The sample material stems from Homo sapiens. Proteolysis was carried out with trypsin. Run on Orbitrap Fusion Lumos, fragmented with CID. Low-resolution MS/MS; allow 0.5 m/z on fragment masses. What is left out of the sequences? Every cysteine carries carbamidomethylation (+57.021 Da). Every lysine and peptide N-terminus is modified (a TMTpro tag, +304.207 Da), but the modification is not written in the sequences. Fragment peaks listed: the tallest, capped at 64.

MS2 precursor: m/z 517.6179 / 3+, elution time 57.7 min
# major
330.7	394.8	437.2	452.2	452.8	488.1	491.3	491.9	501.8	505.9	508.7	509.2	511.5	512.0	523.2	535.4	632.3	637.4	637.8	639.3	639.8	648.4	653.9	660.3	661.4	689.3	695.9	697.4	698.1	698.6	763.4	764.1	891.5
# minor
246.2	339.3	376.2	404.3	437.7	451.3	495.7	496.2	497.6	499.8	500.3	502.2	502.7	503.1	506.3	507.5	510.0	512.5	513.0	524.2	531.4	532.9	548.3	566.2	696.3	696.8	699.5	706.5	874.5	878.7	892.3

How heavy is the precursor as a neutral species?
1549.832 Da, found by subtracting 1.00728 from the m/z and multiplying the difference by 3.

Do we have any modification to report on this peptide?
The answer is no.

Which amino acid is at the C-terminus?
Arginine, written R.

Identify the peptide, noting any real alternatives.
AFHQDLNFVR
Certainty: confident, 99%

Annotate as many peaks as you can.
  535.4 y4
  648.4 y5
  763.4 y6
  891.5 y7
  376.2 b1
  523.2 b2
  660.3 b3
  330.7 b3^2+
  394.8 b4^2+
  452.2 b5^2+
  508.7 b6^2+
  639.3 b8^2+
  499.8 b6-H2O^2+
  632.3 a3
  512.0 p-H2O^3+
  524.2 b2 isotope
  661.4 b3 isotope
  892.3 y7 isotope

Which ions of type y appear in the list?
y4, y5, y6 and y7.

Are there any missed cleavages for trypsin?
No site was missed.

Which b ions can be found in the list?
b1, b2, b3, b4, b5, b6 and b8.